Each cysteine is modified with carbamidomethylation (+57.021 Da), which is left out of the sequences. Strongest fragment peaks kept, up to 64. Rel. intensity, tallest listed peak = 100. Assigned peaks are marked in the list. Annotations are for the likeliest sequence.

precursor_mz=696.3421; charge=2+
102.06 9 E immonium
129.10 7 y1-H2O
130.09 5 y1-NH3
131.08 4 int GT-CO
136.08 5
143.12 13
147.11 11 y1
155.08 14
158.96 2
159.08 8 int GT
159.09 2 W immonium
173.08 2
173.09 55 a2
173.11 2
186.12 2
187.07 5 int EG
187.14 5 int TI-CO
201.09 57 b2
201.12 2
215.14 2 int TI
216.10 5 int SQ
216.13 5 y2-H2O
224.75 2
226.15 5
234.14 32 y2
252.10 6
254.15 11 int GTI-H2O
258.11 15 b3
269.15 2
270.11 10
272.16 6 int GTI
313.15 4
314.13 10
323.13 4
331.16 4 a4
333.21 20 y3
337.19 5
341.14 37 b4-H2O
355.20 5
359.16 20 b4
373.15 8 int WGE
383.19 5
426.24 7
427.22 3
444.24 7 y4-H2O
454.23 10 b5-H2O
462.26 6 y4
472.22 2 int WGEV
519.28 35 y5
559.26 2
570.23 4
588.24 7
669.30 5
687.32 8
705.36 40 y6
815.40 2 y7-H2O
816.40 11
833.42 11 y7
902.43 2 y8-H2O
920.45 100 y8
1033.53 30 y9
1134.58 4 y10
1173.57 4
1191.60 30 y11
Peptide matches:
- AEGTISQWGEVSK (confidence 99%)
Monoisotopic mass: 1390.6729 Da
Intensity explained: 80%
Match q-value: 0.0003
Precursor neutral mass: 1390.670 Da
Peptide ends: one end was not made by the enzyme

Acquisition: The sample material stems from Verticillium dahliae JR2. Sample conditions: strain: JR2; material: mycelium; medium: simulated xylem medium; time: 2 days; extract: GFP pull-down eluate. The protease used was trypsin. Acquired on Q Exactive HF. Where isotope peaks gave a fragment's charge, it was converted to its singly charged m/z.